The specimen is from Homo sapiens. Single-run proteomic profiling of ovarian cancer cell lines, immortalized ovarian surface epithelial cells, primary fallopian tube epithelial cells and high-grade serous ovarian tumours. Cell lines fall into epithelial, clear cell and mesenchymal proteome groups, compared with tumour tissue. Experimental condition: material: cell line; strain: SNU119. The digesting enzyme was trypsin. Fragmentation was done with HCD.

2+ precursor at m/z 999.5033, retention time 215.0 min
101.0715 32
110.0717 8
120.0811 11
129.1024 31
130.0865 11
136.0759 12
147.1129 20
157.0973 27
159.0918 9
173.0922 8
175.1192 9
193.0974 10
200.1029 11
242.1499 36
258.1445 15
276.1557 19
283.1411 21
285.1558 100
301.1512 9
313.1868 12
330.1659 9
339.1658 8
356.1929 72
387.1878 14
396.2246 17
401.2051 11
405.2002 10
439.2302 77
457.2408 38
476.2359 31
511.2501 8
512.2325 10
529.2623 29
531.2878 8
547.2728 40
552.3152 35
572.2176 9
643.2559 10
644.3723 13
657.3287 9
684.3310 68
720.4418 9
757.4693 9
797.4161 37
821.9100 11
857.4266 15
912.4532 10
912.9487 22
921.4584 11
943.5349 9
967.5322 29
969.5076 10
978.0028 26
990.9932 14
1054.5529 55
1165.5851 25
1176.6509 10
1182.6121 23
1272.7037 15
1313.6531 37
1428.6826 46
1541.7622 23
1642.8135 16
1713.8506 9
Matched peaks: 147.1129 y1+, 276.1557 y2+, 405.2002 y3+, 476.2359 y4+, 547.2728 y5+, 684.3310 y6+, 797.4161 y7+, 1054.5529 y10+, 1182.6121 y11+, 1313.6531 y12+, 657.3287 y12++, 1428.6826 y13+, 1541.7622 y14+, 1642.8135 y15+, 821.9100 y15++, 1713.8506 y16+, 857.4266 y16++, 921.4584 y17++, 157.0973 b1+, 285.1558 b2+, 356.1929 b3+, 457.2408 b4+, 130.0865 y1-NH3+, 258.1445 y2-H2O+, 387.1878 y3-H2O+, 529.2623 y5-H2O+, 1165.5851 y11-NH3+, 912.4532 y17-H2O++, 912.9487 y17-NH3++, 339.1658 b3-NH3+, 439.2302 b4-H2O+, 552.3152 b5-H2O+, 129.1024 a1+, 990.9932 p-NH3++, 173.0922 internal-AT, 200.1029 internal-QA, 283.1411 internal-QAT-H2O, 301.1512 internal-QAT, 330.1659 internal-TLD, 401.2051 internal-ATLD, 101.0715 immonium Q, 110.0717 immonium H
Peptide: (carb)-LQATLDMQSGIIHAAEEK
ID confidence: 0.99
Modifications: carbamylation on the N-terminus; Monoisotopic mass: 1996.9888 Da; Precursor error: +1.6 ppm; Matched intensity: 79%; Bond coverage: 15 of 17; Taxon: Homo sapiens; Residues whose order the peaks leave open: S9-I11